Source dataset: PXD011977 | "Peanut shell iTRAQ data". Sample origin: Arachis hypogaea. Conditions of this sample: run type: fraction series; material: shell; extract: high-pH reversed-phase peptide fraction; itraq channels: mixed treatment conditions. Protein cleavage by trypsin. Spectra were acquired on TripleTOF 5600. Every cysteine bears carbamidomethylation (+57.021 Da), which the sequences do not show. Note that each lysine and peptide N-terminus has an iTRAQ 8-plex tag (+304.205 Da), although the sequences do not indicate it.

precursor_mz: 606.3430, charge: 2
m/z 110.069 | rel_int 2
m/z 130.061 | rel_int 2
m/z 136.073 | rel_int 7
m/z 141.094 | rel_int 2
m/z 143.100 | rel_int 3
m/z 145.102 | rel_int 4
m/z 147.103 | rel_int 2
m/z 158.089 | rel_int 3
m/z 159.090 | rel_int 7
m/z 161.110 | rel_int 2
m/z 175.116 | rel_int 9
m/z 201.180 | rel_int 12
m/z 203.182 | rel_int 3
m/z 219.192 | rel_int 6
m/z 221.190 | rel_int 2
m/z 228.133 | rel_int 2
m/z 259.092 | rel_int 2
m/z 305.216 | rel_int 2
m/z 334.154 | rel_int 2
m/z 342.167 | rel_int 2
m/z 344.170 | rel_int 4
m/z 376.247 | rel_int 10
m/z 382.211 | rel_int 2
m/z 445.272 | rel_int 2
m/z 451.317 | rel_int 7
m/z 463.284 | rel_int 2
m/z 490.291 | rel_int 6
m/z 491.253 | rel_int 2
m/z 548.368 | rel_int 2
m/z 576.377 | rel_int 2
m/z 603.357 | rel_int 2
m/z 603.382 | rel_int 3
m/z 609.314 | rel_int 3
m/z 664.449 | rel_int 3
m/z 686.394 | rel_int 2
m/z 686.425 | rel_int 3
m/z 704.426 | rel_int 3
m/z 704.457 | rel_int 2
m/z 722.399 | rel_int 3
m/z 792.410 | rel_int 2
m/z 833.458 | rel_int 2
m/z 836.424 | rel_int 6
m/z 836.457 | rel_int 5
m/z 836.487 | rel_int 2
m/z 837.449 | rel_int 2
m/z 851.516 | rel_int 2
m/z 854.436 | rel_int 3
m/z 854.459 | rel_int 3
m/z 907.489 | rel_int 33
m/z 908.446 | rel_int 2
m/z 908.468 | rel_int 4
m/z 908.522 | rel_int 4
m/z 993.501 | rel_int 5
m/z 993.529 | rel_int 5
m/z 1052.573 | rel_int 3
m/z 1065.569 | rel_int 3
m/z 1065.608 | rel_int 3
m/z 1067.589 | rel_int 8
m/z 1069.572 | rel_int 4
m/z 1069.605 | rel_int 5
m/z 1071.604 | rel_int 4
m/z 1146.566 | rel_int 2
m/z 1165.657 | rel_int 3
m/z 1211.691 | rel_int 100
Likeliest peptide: ANLTFWR
Estimated confidence: very high, 99%
Elemental formula: C50[13C]7H86N15[15N]O13
Intensity explained: 44%
Cleavages seen: 5 of 6
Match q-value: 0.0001
Order taken from the database: F5-W6
Fragment assignments: 159.090 immonium W | 175.116 y(1) | 344.170 y(2)-17 | 376.247 b(1) | 490.291 b(2) | 603.382 b(3) | 609.314 y(4) | 686.425 b(4)-18 | 704.426 b(4) | 722.399 y(5) | 836.457 y(6) | 1211.691 parent